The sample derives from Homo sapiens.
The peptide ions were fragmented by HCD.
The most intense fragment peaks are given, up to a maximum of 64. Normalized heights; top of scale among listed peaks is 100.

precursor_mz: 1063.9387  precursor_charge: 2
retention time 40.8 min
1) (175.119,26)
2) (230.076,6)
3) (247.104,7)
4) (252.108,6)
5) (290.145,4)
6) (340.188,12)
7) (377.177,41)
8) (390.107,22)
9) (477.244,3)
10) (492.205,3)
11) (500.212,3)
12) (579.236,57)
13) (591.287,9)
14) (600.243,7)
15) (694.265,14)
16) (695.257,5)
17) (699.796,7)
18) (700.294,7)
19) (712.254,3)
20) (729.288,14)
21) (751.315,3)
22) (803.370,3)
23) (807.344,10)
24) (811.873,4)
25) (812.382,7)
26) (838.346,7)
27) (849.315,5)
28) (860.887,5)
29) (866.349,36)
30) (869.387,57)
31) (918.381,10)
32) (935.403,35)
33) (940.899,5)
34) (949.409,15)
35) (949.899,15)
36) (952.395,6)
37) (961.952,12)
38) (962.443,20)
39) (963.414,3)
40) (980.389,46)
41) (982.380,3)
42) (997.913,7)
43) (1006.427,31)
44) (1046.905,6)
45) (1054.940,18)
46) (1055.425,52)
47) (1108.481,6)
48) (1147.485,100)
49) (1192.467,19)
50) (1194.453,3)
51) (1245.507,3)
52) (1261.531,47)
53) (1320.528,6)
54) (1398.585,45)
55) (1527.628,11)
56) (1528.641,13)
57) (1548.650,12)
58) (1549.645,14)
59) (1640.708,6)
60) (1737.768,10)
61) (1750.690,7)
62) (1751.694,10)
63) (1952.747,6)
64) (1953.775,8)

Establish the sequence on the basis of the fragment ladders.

Precursor: m/z 1063.9387; charge: 2+; neutral mass: 2125.863 Da.

The y-ion series, read from the C-terminus, with a start of 19.018 (water plus a proton):
y1 175.119: +156.101 = R
y2 290.145: +115.026 = D
y3 377.177: +87.032 = S
y4 492.205: +115.028 = D
y5 579.236: +87.031 = S
y6 694.265: +115.029 = D
y7 807.344: +113.079 = L/I
y8 935.403: +128.059 = Q
y10 1147.485: +212.082 = possibly D + P
y11 1261.531: +114.046 = N
y12 1398.585: +137.054 = H
y13 1527.628: +129.043 = E
y14 1640.708: +113.080 = L/I
y15 1737.768: +97.060 = P
From: last y ion; to: whole peptide (MH+); difference: 389.10 = residues not identified by this step

The b series is read from the N-terminus and starts from a proton (1.007):
b2 230.076: +229.069 = possibly D + N
b3 390.107: +160.031 = C(+57.02)
b5 600.243: +210.136 = possibly L/I + P
b6 729.288: +129.045 = E
b7 866.349: +137.061 = H
b8 980.389: +114.040 = N
b10 1192.467: +212.078 = possibly D + P
b11 1320.528: +128.061 = Q
b13 1548.650: +228.122 = possibly D + L/I, or E + V
b15 1750.690: +202.040 = possibly D + S
b17 1952.747: +202.057 = possibly D + S
From the end of the b ladder to the whole peptide (MH+, less water): 156.11 = R

Reading, N- to C-terminus: <gap 229.069>C[Carbamidomethyl]PLEHN<gap 212.078>QLDSDSDR (unresolved stretches are given as masses). Any L could be I.

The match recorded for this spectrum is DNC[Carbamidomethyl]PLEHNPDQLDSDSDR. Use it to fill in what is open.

Gap 229.069 -> DN (229.070)
Gap 212.078 -> PD (212.080)
The peptide's calculated mass is 2125.861 Da.

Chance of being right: 0.99
Labelled peaks:
- 175.119: y1
- 230.076: b2
- 252.108: HN internal
- 290.145: y2
- 340.188: PLE internal
- 377.177: y3
- 390.107: b3
- 477.244: PLEH internal
- 492.205: y4
- 579.236: y5
- 591.287: PLEHN internal
- 600.243: b5
- 694.265: y6
- 699.796: y12^2
- 700.294: y12^2 isotope
- 712.254: b6-NH3
- 729.288: b6
- 807.344: y7
- 838.346: a7
- 849.315: b7-NH3
- 866.349: b7
- 869.387: y15^2
- 918.381: y8-NH3
- 935.403: y8
- 940.899: y16-NH3^2
- 949.409: y16^2
- 952.395: a8
- 980.389: b8
- 997.913: y17-NH3^2
- 1006.427: y17^2
- 1054.940: precursor-H2O^2
- 1055.425: precursor-NH3^2
- 1147.485: y10
- 1192.467: b10
- 1261.531: y11
- 1320.528: b11
- 1398.585: y12
- 1527.628: y13
- 1528.641: y13 isotope
- 1548.650: b13
- 1549.645: b13 isotope
- 1640.708: y14
- 1737.768: y15
- 1750.690: b15
- 1751.694: b15 isotope
- 1952.747: b17